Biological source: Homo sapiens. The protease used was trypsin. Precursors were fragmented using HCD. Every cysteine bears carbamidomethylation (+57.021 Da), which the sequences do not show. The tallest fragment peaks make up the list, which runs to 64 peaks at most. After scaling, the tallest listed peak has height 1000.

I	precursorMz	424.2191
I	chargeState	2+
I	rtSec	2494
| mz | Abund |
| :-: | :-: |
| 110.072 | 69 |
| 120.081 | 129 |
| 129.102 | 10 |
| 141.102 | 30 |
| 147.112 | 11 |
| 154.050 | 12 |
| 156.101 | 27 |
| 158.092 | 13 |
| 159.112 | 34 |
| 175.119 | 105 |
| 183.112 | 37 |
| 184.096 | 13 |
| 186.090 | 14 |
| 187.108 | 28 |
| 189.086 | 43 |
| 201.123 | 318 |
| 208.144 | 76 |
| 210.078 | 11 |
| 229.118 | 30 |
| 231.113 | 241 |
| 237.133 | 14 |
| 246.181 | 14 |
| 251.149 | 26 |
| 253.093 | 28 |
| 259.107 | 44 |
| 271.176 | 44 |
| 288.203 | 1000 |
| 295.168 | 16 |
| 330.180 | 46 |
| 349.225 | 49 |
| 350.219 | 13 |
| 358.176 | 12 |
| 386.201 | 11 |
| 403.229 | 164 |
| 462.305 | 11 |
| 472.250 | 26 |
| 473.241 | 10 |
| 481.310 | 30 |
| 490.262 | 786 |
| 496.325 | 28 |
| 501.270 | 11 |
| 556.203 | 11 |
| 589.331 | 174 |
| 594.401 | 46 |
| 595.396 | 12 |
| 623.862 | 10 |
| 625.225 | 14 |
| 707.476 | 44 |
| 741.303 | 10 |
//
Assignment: (pyro)-QFVSDLR
Match probability: 99%
Modifications: cyclisation to pyroglutamate on the N-terminus | Precursor error: +0.1 ppm | Bond coverage: 5 of 6 | From protein: Asialoglycoprotein receptor 1 (ASGR1, P07306) | Protein positions: 129-135 | Organism: Homo sapiens | Observed mass: 846.424 Da | Stretches of unproven order: Q1-F2
Matched peaks:
* 175.12 = y1
* 288.20 = y2
* 403.23 = y3
* 490.26 = y4
* 589.33 = y5
* 295.17 = y5²⁺
* 259.11 = b2
* 358.18 = b3
* 158.09 = y1-NH3
* 271.18 = y2-NH3
* 386.20 = y3-NH3
* 472.25 = y4-H2O
* 231.11 = a2
* 330.18 = a3
* 159.11 = internal VS-CO
* 187.11 = internal VS
* 201.12 = internal DL-CO
* 229.12 = internal DL
* 120.08 = imm(F)